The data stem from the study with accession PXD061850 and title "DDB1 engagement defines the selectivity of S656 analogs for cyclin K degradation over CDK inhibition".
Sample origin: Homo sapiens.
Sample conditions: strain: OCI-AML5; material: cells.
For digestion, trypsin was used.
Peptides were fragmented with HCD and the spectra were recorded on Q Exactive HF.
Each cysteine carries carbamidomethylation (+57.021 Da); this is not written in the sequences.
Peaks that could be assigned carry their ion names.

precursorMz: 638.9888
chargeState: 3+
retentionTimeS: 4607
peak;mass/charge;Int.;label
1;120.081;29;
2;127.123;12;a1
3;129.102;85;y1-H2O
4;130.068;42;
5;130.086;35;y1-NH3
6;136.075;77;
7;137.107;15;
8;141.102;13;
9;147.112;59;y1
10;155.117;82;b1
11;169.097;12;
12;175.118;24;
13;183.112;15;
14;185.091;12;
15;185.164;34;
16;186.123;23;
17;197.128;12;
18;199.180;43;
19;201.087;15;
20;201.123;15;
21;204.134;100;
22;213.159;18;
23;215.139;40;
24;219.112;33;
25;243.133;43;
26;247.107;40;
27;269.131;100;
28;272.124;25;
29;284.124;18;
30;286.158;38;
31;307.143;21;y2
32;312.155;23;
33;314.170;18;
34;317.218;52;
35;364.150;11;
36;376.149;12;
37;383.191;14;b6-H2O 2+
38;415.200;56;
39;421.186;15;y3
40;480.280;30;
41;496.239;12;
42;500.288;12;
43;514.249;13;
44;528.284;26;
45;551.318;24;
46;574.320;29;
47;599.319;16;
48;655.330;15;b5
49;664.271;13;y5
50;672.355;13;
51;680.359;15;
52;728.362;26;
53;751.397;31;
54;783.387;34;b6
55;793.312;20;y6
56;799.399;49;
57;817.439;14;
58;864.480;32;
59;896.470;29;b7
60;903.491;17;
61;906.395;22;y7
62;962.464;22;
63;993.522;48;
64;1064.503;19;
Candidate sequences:
#1 (+26)-KLEEEQIILEDQNCK [high, 85%]
Theoretical neutral mass: 1913.9404 Da
Bond coverage: 10 of 14
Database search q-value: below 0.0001
Protein match: Myosin-9 (MYH9, P35579)
Position in protein: 975-989
Organism: Homo sapiens
Order not fixed by the main ion series: L2-E5, D11-Q12